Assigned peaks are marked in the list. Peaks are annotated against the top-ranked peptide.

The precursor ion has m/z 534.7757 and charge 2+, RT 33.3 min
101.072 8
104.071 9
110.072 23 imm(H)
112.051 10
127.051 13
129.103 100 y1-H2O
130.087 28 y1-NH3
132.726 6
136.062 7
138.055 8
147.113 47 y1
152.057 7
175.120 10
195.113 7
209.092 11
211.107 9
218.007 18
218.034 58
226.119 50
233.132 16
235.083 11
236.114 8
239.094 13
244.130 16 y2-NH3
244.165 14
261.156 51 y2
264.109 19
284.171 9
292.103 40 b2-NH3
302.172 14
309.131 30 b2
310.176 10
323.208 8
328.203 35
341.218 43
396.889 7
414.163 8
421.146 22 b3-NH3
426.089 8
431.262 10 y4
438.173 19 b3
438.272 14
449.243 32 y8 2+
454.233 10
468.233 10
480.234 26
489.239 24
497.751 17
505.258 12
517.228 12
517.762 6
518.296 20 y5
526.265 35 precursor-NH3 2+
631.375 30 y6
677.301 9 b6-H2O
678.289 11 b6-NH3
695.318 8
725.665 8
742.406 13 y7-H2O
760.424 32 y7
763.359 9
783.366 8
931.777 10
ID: [+57.0215]-NHELSGLNK
Estimated probability: 80%
Also possible: NH[+57.0215]ELSGLNK (5%)
Same sequence; the site is what is uncertain.
Protein: Zinc finger CCCH-type antiviral protein 1 (ZC3HAV1, Q7Z2W4) | Location: 123-131 | Measured neutral mass: 1067.537 Da

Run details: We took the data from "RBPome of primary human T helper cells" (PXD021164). organism=Homo sapiens. Sample conditions: material: induced regulatory CD4+ T cells; treatment: UV crosslinking; extract: oligo-dT RNA interactome capture eluate, RNase treated. The protein sample was treated with trypsin for digestion. Fragment spectra were generated by HCD and measured on Q Exactive HF.